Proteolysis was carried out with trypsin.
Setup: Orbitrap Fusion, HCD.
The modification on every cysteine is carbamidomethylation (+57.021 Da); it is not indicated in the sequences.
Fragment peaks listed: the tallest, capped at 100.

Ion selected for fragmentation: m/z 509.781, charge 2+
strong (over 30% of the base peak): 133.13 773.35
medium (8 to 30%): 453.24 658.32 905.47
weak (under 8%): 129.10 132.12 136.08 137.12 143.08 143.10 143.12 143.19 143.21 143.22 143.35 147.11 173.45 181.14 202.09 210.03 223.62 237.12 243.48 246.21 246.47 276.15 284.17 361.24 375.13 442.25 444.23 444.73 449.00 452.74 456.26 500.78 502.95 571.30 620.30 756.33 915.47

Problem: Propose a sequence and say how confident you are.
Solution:
1. IK[Label:2H(4)]DSENFR[Label:13C(6)] (prob. 99%)

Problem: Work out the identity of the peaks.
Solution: 181.14 [y1], 442.25 [y3], 571.30 [y4], 658.32 [y5], 773.35 [y6], 905.47 [y7], 453.24 [y7++], 246.21 [b2], 361.24 [b3], 756.33 [y6-NH3], 444.23 [y7-H2O++], 444.73 [y7-NH3++], 500.78 [prec-H2O++]

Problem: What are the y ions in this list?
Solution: y1, y3, y4, y5, y6 and y7.

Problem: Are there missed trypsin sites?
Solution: No site was missed.